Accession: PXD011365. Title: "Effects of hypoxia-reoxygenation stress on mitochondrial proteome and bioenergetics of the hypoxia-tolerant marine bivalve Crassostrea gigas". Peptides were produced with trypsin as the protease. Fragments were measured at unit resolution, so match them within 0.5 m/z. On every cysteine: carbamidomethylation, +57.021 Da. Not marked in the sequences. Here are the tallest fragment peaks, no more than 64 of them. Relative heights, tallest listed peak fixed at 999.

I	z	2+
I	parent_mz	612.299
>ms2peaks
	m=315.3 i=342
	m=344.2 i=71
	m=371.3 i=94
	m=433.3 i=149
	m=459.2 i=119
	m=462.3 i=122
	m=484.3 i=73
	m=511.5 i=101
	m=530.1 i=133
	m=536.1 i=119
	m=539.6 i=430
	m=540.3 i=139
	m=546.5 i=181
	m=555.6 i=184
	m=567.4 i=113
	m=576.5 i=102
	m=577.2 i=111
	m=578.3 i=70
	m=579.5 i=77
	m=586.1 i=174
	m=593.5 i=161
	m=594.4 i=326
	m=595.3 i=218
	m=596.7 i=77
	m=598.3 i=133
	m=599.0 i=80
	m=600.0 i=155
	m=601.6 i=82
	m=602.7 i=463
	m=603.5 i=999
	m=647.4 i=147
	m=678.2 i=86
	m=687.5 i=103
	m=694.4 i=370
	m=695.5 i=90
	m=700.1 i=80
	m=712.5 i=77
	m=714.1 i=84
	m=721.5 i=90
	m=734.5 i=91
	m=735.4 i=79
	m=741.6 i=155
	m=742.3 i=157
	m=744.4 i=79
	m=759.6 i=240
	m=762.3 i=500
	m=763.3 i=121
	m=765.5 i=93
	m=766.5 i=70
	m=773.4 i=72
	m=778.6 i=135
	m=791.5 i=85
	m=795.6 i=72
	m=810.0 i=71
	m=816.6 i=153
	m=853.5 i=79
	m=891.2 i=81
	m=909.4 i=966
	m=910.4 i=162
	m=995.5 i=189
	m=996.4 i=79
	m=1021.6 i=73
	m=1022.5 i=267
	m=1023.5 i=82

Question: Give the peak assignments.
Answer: [(603.5, "prec-H2O^2+"), (909.4, "y7"), (762.3, "y6"), (315.3, "b3"), (1022.5, "y8"), (555.6, "y9^2+"), (546.5, "y4"), (910.4, "y7 iso1"), (433.3, "y3"), (647.4, "y5"), (462.3, "b4"), (763.3, "y6 iso1"), (577.2, "b5"), (678.2, "b6"), (791.5, "b7"), (1023.5, "y8 iso1"), (744.4, "y6-H2O"), (1021.6, "a9"), (773.4, "b7-H2O")]

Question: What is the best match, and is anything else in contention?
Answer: NSLFDTIEER
P(correct): 99%
Alternatives: none

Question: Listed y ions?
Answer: y3, y4, y5, y6, y7, y8 and y9.

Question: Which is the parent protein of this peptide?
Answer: Uncharacterized protein (A0A8W8MXU6), residues 42 to 51; the same sequence is also encoded elsewhere (other genes: 3).

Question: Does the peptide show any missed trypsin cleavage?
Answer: Missed sites: 0.

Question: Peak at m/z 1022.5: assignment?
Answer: The m/z 1022.5 peak is y8, meaning the last 8 residues (LFDTIEER), charge 1+.